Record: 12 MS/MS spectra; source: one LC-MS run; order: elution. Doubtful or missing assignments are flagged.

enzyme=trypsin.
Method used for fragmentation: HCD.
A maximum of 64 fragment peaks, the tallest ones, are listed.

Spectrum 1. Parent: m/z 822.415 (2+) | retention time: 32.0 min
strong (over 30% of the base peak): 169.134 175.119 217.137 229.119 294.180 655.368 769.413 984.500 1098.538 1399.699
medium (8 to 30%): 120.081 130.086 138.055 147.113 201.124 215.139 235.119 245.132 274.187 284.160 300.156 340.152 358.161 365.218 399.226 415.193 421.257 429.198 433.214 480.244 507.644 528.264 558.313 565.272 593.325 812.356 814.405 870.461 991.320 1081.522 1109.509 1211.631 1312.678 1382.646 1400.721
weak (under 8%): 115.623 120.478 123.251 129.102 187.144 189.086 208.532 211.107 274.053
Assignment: LMSTLNNTNPHFVR (highly likely)
Chemical formula: C71H114N22O21S
Monoisotopic mass: 1642.8250 Da
Residues the ladder does not order: L1-M2
Fragment assignments: 120.081: imm(F); 175.119: y1; 187.144: TL-CO internal; 189.086: ST internal; 215.139: TL internal; 217.137: a2; 235.119: PH internal; 245.132: b2; 274.187: y2; 421.257: y3; 433.214: b4; 558.313: y4; 655.368: y5; 769.413: y6; 870.461: y7; 984.500: y8; 1081.522: y9-NH3; 1098.538: y9; 1211.631: y10; 1312.678: y11; 1399.699: y12

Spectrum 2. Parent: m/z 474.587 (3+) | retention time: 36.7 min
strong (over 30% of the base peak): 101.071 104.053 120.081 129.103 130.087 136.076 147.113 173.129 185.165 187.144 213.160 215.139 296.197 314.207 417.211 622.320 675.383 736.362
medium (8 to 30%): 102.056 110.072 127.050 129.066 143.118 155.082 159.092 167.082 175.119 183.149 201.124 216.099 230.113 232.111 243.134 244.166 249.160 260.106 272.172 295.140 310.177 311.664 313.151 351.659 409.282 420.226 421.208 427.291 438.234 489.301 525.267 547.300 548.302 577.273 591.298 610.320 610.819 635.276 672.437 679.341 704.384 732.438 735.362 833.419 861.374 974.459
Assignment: IVTIMQNPSQYK (almost certain)
Chemical formula: C63H104N16O19S
Monoisotopic mass: 1420.7384 Da
Residues the ladder does not order: I1-V2, M5-Q6
Fragment assignments: 101.071: imm(Q); 104.053: imm(M); 129.103: y1-H2O; 130.087: y1-NH3; 136.076: imm(Y); 147.113: y1; 185.165: a2; 213.160: b2; 295.140: PSQ-H2O internal; 296.197: b3-H2O; 310.177: y2; 311.664: y5++; 313.151: PSQ internal; 314.207: b3; 409.282: b4-H2O; 420.226: y3-H2O; 421.208: y3-NH3; 427.291: b4; 438.234: y3; 525.267: y4; 622.320: y5; 736.362: y6

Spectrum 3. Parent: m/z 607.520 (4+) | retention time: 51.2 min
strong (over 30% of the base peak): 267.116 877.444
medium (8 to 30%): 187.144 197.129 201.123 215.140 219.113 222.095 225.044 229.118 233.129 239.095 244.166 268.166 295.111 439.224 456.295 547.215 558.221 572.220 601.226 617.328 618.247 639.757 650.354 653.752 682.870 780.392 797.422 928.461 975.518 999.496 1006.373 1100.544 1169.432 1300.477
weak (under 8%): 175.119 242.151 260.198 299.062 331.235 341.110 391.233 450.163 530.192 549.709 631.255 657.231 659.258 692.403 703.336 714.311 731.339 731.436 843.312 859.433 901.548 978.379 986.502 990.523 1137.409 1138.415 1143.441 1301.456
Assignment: MYMSEHGDWYHIPYGNDAIK (highly likely)
Chemical formula: C110H151N27O32S2
Monoisotopic mass: 2426.0460 Da
Residues the ladder does not order: M1-Y2, M3-W9, G15-D17, I19-K20
Fragment assignments: 260.198: y2; 267.116: a2; 295.111: b2; 331.235: y3; 439.224: y8++; 450.163: YGND internal; 547.215: PYGND internal; 617.328: y6; 780.392: y7; 859.433: y8-H2O; 877.444: y8; 990.523: y9; 1137.409: b9; 1138.415: b9 isotope; 1300.477: b10
Probable co-eluting peptide: ITAMFSATFPK, 2+, precursor 607.32. Ions: 215.140: b2; 244.166: y2; 391.233: y3; 650.354: y6; 797.422: y7; 928.461: y8; 999.496: y9; 1100.544: y10

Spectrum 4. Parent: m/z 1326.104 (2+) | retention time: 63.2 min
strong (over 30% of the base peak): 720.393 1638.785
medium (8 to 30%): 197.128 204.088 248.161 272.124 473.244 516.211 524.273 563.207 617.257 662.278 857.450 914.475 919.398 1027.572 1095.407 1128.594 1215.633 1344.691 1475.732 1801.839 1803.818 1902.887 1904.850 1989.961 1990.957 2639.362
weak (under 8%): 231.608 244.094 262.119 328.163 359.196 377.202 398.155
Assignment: VGDFNESTYYMESTLGHPVFETK (almost certain)
Chemical formula: C119H171N27O40S
Monoisotopic mass: 2650.1897 Da
Residues the ladder does not order: V1-D3, F4-E6, P18-V19, T22-K23
Fragment assignments: 197.128: PV internal; 244.094: NE internal; 248.161: y2; 262.119: FN internal; 272.124: b3; 359.196: y3-H2O; 377.202: y3; 516.211: b5-NH3; 524.273: y4; 662.278: b6; 720.393: y6; 857.450: y7; 914.475: y8; 1027.572: y9; 1128.594: y10; 1215.633: y11; 1344.691: y12; 1475.732: y13; 1638.785: y14; 1801.839: y15; 1902.887: y16; 1989.961: y17; 1990.957: y17 isotope

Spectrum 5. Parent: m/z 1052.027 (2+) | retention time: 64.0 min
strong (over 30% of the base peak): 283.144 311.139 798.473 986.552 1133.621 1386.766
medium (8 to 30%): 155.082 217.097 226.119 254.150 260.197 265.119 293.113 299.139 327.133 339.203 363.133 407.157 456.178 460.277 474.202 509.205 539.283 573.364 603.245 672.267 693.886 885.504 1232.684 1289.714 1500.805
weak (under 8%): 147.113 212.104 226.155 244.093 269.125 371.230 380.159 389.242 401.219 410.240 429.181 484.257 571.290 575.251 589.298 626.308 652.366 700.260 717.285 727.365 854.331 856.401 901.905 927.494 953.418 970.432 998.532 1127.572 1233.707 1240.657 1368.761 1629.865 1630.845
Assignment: FYYENPGVFTSPQLAELK (almost certain)
Chemical formula: C100H143N21O29
Monoisotopic mass: 2102.0361 Da
Residues the ladder does not order: F1-Y2, P12-Q13
Fragment assignments: 147.113: y1; 155.082: PG internal; 212.104: NP internal; 226.119: PQ internal; 244.093: EN internal; 254.150: PGV internal; 260.197: y2; 265.119: YE-CO internal; 269.125: NPG internal; 283.144: a2; 293.113: YE internal; 299.139: YY-CO internal; 311.139: b2; 327.133: YY internal; 339.203: PQL internal; 371.230: y3-H2O; 389.242: y3; 401.219: PGVF internal; 407.157: YEN internal; 410.240: PQLA internal; 456.178: YYE internal; 460.277: y4; 474.202: b3; 539.283: PQLAE internal; 573.364: y5; 575.251: a4; 589.298: PGVFTS internal; 603.245: b4; 652.366: PQLAEL internal; 693.886: y13++; 700.260: b5-NH3; 717.285: b5; 798.473: y7; 854.331: b7-NH3; 885.504: y8; 970.432: b8; 986.552: y9; 1133.621: y10; 1232.684: y11; 1289.714: y12; 1368.761: y13-H2O; 1386.766: y13; 1500.805: y14; 1629.865: y15

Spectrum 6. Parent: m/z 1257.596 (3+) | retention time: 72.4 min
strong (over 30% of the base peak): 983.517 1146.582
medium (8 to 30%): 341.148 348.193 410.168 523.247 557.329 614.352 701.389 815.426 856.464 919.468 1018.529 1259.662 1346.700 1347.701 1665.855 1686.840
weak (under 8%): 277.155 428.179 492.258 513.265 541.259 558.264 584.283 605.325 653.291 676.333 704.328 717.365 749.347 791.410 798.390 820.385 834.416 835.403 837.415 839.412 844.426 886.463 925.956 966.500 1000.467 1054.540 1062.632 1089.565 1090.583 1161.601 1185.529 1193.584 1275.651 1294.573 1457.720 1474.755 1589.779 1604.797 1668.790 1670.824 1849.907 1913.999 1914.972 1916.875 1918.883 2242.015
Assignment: AIYLSGWQVAADANSAGDMYPDQSLYPANSGPELAK (almost certain)
Chemical formula: C167H248N42O56S
Monoisotopic mass: 3769.7570 Da
Residues the ladder does not order: A1-Y3, L4-G6, A11-D12, A13-M19, Q23-S24, P32-K36
Fragment assignments: 277.155: IY internal; 341.148: PDQ internal; 348.193: b3; 428.179: PDQS internal; 492.258: y10++; 541.259: PDQSL internal; 557.329: y5; 605.325: b6; 614.352: y6; 701.389: y7; 704.328: PDQSLY internal; 791.410: b7; 798.390: y8-NH3; 815.426: y8; 835.403: y16-NH3++; 886.463: y9; 919.468: b8; 966.500: y10-NH3; 983.517: y10; 1018.529: b9; 1089.565: b10; 1146.582: y11; 1259.662: y12; 1275.651: b12; 1457.720: y14-NH3; 1474.755: y14; 1589.779: y15; 1686.840: y16; 1849.907: y17

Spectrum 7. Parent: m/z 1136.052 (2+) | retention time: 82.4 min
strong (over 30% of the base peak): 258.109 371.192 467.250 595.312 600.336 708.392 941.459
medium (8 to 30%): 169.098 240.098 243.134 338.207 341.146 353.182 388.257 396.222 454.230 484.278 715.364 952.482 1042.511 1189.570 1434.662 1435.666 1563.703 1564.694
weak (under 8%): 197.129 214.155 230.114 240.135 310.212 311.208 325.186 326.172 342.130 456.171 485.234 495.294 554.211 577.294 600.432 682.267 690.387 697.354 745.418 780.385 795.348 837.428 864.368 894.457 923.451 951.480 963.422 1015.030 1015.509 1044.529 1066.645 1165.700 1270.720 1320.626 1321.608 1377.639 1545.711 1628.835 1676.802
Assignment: (-17.03)-QIIEQIEGGMFTPEDPDQLK (almost certain)
Chemical formula: C100H155N23O35S
Monoisotopic mass: 2270.0777 Da
Residues the ladder does not order: Q1-I3, P13-E14, P16-D17, Q18-K20
Fragment assignments: 197.129: a2; 230.114: EQ-CO internal; 240.098: EQ-H2O internal; 243.134: IE internal; 258.109: EQ internal; 310.212: a3; 338.207: b3; 341.146: PDQ internal; 342.130: PED internal; 353.182: IEQ-H2O internal; 371.192: IEQ internal; 388.257: y3; 454.230: PDQL internal; 456.171: DPDQ internal; 467.250: b4; 484.278: IIEQ internal; 554.211: PEDPD internal; 577.294: b5-H2O; 595.312: b5; 600.336: y5; 682.267: PEDPDQ internal; 690.387: b6-H2O; 697.354: y6-H2O; 708.392: b6; 715.364: y6; 837.428: b7; 894.457: b8; 923.451: y8-H2O; 941.459: y8; 951.480: b9; 952.482: b9 isotope; 1042.511: y9; 1189.570: y10; 1320.626: y11; 1377.639: y12; 1434.662: y13; 1435.666: y13 isotope; 1545.711: y14-H2O; 1563.703: y14; 1564.694: y14 isotope; 1676.802: y15

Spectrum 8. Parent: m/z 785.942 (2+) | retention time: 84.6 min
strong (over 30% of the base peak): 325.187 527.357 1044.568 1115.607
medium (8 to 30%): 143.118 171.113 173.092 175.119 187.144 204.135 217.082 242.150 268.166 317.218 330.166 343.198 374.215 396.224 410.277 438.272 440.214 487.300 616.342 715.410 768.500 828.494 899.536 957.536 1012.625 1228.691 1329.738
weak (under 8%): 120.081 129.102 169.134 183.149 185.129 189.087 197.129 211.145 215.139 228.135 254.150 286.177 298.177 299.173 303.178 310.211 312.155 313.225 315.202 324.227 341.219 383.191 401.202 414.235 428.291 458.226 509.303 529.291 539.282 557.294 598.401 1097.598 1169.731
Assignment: GLATIASEIVELAQR (highly likely)
Chemical formula: C68H119N19O23
Monoisotopic mass: 1569.8726 Da
Residues the ladder does not order: G1-L2
Fragment assignments: 143.118: a2; 171.113: b2; 173.092: AT internal; 175.119: y1; 185.129: LA internal; 187.144: TI-CO internal; 197.129: TI-H2O internal; 215.139: TI internal; 242.150: b3; 268.166: LAT-H2O internal; 286.177: LAT internal; 303.178: y2; 315.202: a4; 325.187: b4-H2O; 343.198: b4; 374.215: y3; 438.272: b5-H2O; 487.300: y4; 509.303: b6-H2O; 616.342: y5; 715.410: y6; 828.494: y7; 957.536: y8; 1044.568: y9; 1097.598: y10-H2O; 1115.607: y10; 1228.691: y11; 1329.738: y12
Probable co-eluting peptide: SELAGVIMGLAPLIGK, 2+, precursor 784.96. Ions: 204.135: y2; 217.082: b2; 317.218: y3; 330.166: b3; 401.202: b4; 458.226: b5; 527.357: y5; 557.294: b6; 768.500: y8; 899.536: y9; 1012.625: y10

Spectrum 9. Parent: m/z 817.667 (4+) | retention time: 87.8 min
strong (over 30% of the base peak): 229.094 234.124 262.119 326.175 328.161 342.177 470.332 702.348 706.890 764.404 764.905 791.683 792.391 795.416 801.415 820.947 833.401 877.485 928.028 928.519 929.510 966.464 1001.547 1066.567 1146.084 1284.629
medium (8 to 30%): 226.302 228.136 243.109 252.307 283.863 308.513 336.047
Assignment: NFVNNLFQC(+57.02)EFTLLDGEIRDDKEPLIK (highly likely)
Chemical formula: C146H227N37O46S
Monoisotopic mass: 3266.6282 Da
Residues the ladder does not order: N1-F2, V3-Q8, C9-E10, F11-T12, G16-E23, P24-K27
Fragment assignments: 228.136: NL internal; 229.094: NN internal; 234.124: a2; 262.119: b2; 328.161: VNN internal; 342.177: NNL internal; 470.332: y4; 706.890: y12++; 764.404: y13++; 764.905: y13++ isotope; 820.947: y14++; 877.485: y15++; 1001.547: y17++; 1146.084: y19++

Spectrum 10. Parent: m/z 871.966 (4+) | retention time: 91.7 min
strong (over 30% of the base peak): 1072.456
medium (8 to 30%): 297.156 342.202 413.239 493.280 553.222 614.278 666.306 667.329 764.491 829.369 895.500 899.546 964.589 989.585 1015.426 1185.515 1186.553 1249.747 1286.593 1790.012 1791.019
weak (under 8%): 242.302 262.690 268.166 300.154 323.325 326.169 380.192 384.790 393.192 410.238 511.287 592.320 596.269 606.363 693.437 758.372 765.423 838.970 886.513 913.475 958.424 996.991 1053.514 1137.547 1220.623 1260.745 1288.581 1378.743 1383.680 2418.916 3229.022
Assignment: IDLAQDGLSIANVRPLIPQALTIGGEYIC(+57.02)SMR (highly likely)
Chemical formula: C152H254N42O47S2
Monoisotopic mass: 3483.8218 Da
Residues the ladder does not order: I1-L3, Q5-L16, P18-L21, T22-I23, G25-E26, S30-R32
Fragment assignments: 297.156: PQA internal; 300.154: DLA internal; 342.202: b3; 393.192: y3; 410.238: IPQA internal; 413.239: b4; 511.287: PQALT internal; 553.222: y4; 666.306: y5; 829.369: y6; 838.970: b16++; 886.513: b17-H2O++; 1015.426: y8; 1072.456: y9; 1286.593: y11; 1790.012: b17; 1791.019: b17 isotope

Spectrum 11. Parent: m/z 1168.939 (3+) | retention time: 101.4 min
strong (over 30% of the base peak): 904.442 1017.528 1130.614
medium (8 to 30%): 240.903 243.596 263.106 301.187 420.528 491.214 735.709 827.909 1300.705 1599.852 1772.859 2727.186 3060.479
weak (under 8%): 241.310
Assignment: VFDEVSSLVSSNGLNMLINNAGILLPYEVDGPK (about even)
Fragment assignments: 301.187: y3; 491.214: b4; 904.442: y8; 1017.528: y9; 1130.614: y10; 1300.705: y12; 1599.852: y15

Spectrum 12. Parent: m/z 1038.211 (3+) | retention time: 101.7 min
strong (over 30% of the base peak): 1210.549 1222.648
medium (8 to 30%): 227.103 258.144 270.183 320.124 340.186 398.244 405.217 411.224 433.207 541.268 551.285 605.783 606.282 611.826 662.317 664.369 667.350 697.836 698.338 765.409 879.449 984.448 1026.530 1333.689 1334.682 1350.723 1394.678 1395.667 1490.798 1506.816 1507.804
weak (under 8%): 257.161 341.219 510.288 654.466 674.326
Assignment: FDGILGM(+15.99)AYPEIAVLGVQPVFNTLFEQK (highly likely)
Chemical formula: C146H222N32O41S
Monoisotopic mass: 3111.5991 Da
Residues the ladder does not order: F1-G3, L5-Y9, P10-E11, I12-A13, V14-L15, G16-V17, P19-V20, F25-K28
Fragment assignments: 227.103: PE internal; 257.161: y2-H2O; 258.144: y2-NH3; 270.183: VLG internal; 320.124: b3; 340.186: PEI internal; 341.219: GILG internal; 398.244: LGVQ internal; 405.217: a4; 411.224: PEIA internal; 433.207: b4; 551.285: y4; 611.826: y10++; 664.369: y5; 667.350: y11-NH3++; 765.409: y6; 879.449: y7; 984.448: b9; 1026.530: y8; 1210.549: b11; 1222.648: y10; 1333.689: y11-NH3; 1334.682: y11-NH3 isotope; 1350.723: y11; 1394.678: b13; 1506.816: y13